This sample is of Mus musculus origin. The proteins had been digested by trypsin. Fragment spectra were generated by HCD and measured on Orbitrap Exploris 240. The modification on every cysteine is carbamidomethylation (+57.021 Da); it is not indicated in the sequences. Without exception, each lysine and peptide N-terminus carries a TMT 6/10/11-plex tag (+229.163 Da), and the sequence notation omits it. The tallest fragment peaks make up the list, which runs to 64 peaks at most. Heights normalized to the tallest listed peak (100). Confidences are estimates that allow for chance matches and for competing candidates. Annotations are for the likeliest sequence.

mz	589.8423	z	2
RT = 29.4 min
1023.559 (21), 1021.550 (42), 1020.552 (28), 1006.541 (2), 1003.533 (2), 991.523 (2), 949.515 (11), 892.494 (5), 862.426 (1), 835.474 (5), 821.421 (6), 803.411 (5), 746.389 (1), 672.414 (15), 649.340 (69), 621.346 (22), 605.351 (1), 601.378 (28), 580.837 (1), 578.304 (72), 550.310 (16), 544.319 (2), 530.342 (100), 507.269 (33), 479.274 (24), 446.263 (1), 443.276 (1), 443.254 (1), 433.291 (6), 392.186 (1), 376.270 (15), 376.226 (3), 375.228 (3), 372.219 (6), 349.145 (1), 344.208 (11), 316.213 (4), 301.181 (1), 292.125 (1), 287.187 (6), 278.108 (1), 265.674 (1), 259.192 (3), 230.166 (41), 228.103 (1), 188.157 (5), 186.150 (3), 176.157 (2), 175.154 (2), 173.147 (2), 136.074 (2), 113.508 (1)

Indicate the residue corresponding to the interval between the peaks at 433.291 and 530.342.
A difference of 97.051 is observed; it matches proline (P), residue mass 97.053.

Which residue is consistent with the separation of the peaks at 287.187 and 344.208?
Peak-to-peak difference 57.021; matches glycine (G), residue mass 57.021.

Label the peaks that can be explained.
y(1) at 376.270, y(2) at 433.291, y(3) at 530.342, y(4) at 601.378, y(5) at 672.414, y(6) at 835.474, y(7) at 892.494, b(1) at 287.187, b(2) at 344.208, b(3) at 507.269, b(4) at 578.304, b(5) at 649.340, b(6) at 746.389, b(7) at 803.411, a(1) at 259.192, a(2) at 316.213, a(3) at 479.274, a(4) at 550.310, a(5) at 621.346, precursor-18^2 at 580.837, internal GYA at 292.125, Imm-Y at 136.074, cleaved tag at 230.166

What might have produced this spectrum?
GGYAAPGK
Match confidence: 0.99
Other possibilities: none